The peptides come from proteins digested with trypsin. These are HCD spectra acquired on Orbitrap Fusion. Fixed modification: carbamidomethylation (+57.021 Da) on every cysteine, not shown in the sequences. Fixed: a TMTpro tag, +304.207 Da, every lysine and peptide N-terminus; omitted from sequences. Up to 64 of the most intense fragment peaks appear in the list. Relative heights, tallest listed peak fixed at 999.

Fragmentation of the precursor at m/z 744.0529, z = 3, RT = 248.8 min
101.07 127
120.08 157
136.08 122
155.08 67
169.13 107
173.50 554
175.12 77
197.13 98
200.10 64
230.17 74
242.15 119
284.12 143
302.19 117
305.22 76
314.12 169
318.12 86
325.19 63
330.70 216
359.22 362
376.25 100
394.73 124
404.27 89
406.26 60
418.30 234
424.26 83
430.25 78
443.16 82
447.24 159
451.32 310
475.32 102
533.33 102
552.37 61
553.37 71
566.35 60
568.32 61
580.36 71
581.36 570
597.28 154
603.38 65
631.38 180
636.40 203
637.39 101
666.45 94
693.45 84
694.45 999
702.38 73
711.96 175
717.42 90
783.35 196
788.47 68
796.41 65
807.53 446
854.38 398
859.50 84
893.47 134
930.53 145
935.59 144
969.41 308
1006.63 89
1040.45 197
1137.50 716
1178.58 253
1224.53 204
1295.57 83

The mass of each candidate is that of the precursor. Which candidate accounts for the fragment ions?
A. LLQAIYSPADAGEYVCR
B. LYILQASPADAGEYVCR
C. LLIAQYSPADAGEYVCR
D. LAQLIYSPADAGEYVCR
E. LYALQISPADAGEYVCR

Final answer: B, LYILQASPADAGEYVCR. Ion types: b and y; matched: 10 for A, 15 for B, 10 for C, 10 for D and 11 for E.

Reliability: high
Fragment assignments: 101.07 -> Q immonium; 136.08 -> Y immonium; 175.12 -> y1; 200.10 -> int QA; 242.15 -> int LQ; 284.12 -> int PAD; 305.22 -> intact tag; 318.12 -> y2-NH3; 418.30 -> b1; 553.37 -> a2; 581.36 -> b2; 597.28 -> y4; 666.45 -> a3; 694.45 -> b3; 783.35 -> y6; 807.53 -> b4; 854.38 -> y7; 935.59 -> b5; 969.41 -> y8; 1006.63 -> b6; 1040.45 -> y9; 1137.50 -> y10; 1224.53 -> y11; 1295.57 -> y12